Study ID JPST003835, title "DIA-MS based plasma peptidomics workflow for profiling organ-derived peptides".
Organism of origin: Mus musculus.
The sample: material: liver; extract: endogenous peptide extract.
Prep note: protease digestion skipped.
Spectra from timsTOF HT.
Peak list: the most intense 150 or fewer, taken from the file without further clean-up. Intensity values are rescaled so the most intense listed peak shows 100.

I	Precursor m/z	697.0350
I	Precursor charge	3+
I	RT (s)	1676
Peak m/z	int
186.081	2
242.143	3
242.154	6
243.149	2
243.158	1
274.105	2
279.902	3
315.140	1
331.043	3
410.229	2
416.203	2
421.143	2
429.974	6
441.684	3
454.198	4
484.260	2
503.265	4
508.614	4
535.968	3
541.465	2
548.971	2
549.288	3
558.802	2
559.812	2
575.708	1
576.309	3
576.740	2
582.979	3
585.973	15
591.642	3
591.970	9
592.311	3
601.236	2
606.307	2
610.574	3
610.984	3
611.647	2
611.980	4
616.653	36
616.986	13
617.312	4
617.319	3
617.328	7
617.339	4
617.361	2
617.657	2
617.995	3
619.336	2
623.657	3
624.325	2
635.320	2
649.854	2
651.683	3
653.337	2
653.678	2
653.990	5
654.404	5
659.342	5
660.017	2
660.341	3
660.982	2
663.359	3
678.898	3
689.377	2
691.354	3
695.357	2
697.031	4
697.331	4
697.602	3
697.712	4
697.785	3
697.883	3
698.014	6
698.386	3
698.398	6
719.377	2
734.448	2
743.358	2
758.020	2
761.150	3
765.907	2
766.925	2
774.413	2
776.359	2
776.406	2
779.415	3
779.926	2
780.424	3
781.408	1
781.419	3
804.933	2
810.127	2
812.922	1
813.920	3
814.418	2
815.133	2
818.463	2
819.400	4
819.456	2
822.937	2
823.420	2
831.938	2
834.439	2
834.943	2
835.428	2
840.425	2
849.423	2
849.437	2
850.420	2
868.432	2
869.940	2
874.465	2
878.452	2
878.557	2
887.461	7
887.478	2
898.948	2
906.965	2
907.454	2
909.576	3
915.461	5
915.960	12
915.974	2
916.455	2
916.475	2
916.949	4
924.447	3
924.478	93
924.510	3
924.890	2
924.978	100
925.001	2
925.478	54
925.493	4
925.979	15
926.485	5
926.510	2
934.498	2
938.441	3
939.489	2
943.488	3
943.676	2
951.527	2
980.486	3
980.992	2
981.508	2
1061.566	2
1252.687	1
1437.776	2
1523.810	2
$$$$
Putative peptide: IQPQANTSLHRILYYSQG, 0.90
Modified residues: none
Formula: C93H145N27O28
Calculated mass: 2088.0752 Da
Mass error: +3.8 ppm
Share of listed intensity explained: 53%
Protein: Protein mono-ADP-ribosyltransferase PARP4 (Parp4, E9PYK3)
Location: 1952-1969
Species: Mus musculus
Neutral mass: 2088.083 Da
Residues whose order the peaks leave open: P3-A5, T7-S8, L9-Y14, Y15-S16, Q17-G18
Ions assigned: 454.20: y4 | 1437.78: y12 | 719.38: y12^2 | 776.41: y13^2 | 924.48: y16^2 | 616.65: y16^3 | 659.34: y17^3 | 242.15: b2 | 840.43: b8 | 818.46: b14^2 | 943.49: b16^2 | 274.11: y3-NH3 | 981.51: y8-H2O | 915.46: y16-H2O^2 | 915.96: y16-NH3^2 | 635.32: b6-NH3 | 934.50: b16-H2O^2 | 691.35: prec-NH3^3 | 243.16: b2 iso1 | 616.99: y16^3 iso1 | 617.32: y16^3 iso2 | 916.46: y16-NH3^2 iso1 | 916.95: y16-NH3^2 iso2 | 924.98: y16^2 iso1 | 925.48: y16^2 iso2 | 925.98: y16^2 iso3